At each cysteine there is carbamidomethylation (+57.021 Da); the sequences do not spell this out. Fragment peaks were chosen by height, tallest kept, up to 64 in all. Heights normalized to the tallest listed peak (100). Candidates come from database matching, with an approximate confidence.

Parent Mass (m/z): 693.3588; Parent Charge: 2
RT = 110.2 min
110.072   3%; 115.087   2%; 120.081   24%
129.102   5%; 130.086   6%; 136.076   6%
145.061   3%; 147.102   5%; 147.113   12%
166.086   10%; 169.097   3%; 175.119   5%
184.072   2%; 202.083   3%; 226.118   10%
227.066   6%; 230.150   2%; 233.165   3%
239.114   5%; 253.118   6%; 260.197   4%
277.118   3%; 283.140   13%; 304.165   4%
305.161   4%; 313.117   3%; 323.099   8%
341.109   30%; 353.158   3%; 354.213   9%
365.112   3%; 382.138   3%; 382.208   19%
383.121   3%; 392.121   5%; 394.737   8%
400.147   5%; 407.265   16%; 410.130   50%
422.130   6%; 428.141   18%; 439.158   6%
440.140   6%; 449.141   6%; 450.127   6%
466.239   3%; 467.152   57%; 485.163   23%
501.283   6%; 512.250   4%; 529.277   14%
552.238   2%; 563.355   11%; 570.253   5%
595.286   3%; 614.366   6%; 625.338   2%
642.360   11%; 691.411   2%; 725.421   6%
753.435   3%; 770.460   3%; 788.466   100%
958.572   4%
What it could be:
1. [Gln->pyro-Glu]-QDNSGIPQGVFIK, probability 99%
Elemental formula: C62H96N16O20 | Matched intensity: 75% | Bond coverage: 10 of 12 | Source protein: RIB72 protein (CHLRE_02g091700v5, Q8LKK4) | Residues: 137-149 | Organism: Chlamydomonas reinhardtii | Residues whose order the peaks leave open: Q1-D2, G9-V10
Labelled peaks: imm F 120.081; y1-18 129.102; y1-17 130.086; int SG 145.061; y1 147.113; int NS-18 184.072; int NS 202.083; int PQ 226.118; b2 227.066; y2 260.197; int PQG 283.140; int GVF 304.165; a3 313.117; b3-18 323.099; b3 341.109; int PQGV 382.208; y7^2 394.737; a4 400.147; y3 407.265; b4-18 410.130; b4 428.141; b5-18 467.152; b5 485.163; int PQGVF 529.277; y5 563.355; int PQGVFI 642.360; y6 691.411; y7 788.466; y9 958.572

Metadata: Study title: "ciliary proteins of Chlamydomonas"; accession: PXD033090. Species of origin: Chlamydomonas reinhardtii. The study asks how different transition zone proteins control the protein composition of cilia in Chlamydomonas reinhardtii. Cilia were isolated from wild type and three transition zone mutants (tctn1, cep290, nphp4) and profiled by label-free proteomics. Experimental condition: strain: 21gr (CC-1690, mt+); genotype: wild type; material: cilia. Enzyme used for proteolysis: trypsin. Setup: Q Exactive HF, HCD.